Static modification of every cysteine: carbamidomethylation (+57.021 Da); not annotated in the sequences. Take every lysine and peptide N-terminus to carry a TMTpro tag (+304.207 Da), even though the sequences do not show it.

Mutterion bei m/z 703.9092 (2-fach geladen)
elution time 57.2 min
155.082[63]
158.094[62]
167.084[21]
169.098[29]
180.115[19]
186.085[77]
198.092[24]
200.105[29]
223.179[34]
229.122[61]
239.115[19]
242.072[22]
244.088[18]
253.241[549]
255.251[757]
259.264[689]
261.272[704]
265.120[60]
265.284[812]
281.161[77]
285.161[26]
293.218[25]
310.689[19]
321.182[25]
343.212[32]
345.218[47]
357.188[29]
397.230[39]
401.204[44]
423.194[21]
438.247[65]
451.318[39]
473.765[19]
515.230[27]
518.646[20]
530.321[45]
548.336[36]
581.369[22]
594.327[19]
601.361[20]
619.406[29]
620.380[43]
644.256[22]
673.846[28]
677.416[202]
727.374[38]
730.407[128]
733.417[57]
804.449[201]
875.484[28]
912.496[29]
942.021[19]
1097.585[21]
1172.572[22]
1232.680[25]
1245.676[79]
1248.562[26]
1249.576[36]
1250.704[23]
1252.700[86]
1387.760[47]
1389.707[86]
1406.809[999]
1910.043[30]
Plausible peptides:
#1 GPAAEPEK: 0.90
Elemental formula: C50[13C]14H105N11[15N]4O19
Precursor mass error: -1.7 ppm
Backbone bonds with an ion: 4 of 7
Neutral mass: 1405.804 Da
Stretches of unproven order: G1-A3, P6-E7
Explained peaks: y1 = 451.318 | b3 = 530.321 | b4 = 601.361 | y3 = 677.416 | b5 = 730.407 | precursor = 1406.809

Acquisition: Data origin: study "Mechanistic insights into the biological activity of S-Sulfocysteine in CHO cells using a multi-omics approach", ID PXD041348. Organism of origin: Cricetulus griseus. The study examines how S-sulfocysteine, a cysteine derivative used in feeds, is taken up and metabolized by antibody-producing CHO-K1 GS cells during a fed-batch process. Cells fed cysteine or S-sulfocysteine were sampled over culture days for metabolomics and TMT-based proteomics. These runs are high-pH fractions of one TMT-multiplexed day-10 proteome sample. Recorded for this sample: run type: fraction series; strain: CHO-K1 GS; material: cells; extract: tryptic peptides, high pH reversed-phase fraction; fraction: fraction 1. Proteins were cut into peptides with trypsin. Instrument | timsTOF Pro.